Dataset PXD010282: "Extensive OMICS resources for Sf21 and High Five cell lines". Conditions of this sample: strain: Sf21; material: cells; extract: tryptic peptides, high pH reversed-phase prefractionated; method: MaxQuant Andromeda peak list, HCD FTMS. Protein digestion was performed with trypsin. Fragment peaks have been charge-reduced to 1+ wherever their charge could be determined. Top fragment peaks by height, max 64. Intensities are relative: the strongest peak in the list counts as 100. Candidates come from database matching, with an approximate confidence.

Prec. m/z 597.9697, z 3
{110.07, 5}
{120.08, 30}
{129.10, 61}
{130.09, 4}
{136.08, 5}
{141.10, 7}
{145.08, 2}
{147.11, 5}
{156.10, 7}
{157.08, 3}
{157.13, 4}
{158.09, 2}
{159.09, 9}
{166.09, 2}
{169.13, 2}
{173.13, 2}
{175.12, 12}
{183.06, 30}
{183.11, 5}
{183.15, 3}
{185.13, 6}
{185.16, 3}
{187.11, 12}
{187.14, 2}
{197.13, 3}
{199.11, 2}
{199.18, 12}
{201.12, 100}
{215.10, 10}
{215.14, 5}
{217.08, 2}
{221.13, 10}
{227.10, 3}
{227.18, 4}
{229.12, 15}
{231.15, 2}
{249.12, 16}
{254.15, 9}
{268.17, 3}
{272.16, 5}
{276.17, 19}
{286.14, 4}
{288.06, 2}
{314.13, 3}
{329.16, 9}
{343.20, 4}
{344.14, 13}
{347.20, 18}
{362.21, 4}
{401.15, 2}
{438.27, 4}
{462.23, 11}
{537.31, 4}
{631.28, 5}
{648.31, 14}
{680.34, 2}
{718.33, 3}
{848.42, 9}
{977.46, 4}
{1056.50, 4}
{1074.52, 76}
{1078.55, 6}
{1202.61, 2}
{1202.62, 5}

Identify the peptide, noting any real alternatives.
DIDVFKPESLWDTAR (confident)

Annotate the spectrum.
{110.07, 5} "none"
{120.08, 30} "imm(F)"
{129.10, 61} "none"
{130.09, 4} "none"
{136.08, 5} "none"
{141.10, 7} "none"
{145.08, 2} "none"
{147.11, 5} "none"
{156.10, 7} "none"
{157.08, 3} "none"
{157.13, 4} "none"
{158.09, 2} "y1-NH3"
{159.09, 9} "imm(W)"
{166.09, 2} "none"
{169.13, 2} "none"
{173.13, 2} "none"
{175.12, 12} "y1"
{183.06, 30} "none"
{183.11, 5} "none"
{183.15, 3} "none"
{185.13, 6} "none"
{185.16, 3} "none"
{187.11, 12} "DV-CO internal"
{187.14, 2} "none"
{197.13, 3} "none"
{199.11, 2} "PE-CO internal"
{199.18, 12} "none"
{201.12, 100} "a2"
{215.10, 10} "DV internal"
{215.14, 5} "none"
{217.08, 2} "ES internal"
{221.13, 10} "none"
{227.10, 3} "PE internal"
{227.18, 4} "none"
{229.12, 15} "b2"
{231.15, 2} "none"
{249.12, 16} "none"
{254.15, 9} "none"
{268.17, 3} "none"
{272.16, 5} "none"
{276.17, 19} "FK internal"
{286.14, 4} "none"
{288.06, 2} "none"
{314.13, 3} "PES internal"
{329.16, 9} "none"
{343.20, 4} "none"
{344.14, 13} "b3"
{347.20, 18} "y3"
{362.21, 4} "none"
{401.15, 2} "none"
{438.27, 4} "none"
{462.23, 11} "y4"
{537.31, 4} "none"
{631.28, 5} "y5-NH3"
{648.31, 14} "y5"
{680.34, 2} "none"
{718.33, 3} "none"
{848.42, 9} "y7"
{977.46, 4} "y8"
{1056.50, 4} "none"
{1074.52, 76} "y9"
{1078.55, 6} "none"
{1202.61, 2} "none"
{1202.62, 5} "y10"

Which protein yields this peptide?
phospholipase A2 (LOC118272510, A0A9R0ESY8, Spodoptera frugiperda), residues 725 to 739 (shared; other genes: 2).